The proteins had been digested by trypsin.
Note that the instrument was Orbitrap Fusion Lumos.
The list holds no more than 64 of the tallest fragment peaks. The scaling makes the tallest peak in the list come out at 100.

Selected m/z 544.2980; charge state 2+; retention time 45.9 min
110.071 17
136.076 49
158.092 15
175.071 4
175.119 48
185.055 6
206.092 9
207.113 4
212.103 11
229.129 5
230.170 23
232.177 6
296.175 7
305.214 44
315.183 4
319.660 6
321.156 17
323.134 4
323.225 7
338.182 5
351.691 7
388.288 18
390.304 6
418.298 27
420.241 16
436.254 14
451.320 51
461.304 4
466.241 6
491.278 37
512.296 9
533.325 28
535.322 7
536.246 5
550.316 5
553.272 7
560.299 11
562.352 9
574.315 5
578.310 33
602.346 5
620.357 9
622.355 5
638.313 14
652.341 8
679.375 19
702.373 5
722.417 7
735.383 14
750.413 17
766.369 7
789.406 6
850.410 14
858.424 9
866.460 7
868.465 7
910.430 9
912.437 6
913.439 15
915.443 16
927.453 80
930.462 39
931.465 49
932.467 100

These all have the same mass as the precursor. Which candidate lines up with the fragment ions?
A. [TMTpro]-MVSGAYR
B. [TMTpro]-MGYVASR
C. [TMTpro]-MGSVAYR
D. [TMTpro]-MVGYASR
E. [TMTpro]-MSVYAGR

(A)

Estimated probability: 0.99
Assignments:
136.076  immonium Y
158.092  y1-NH3
175.119  y1
305.214  whole tag
321.156  y2-NH3
338.182  y2
436.254  b1
466.241  y4
535.322  b2
536.246  y5-NH3
553.272  y5
622.355  b3
652.341  y6
679.375  b4
722.417  a5
750.413  b5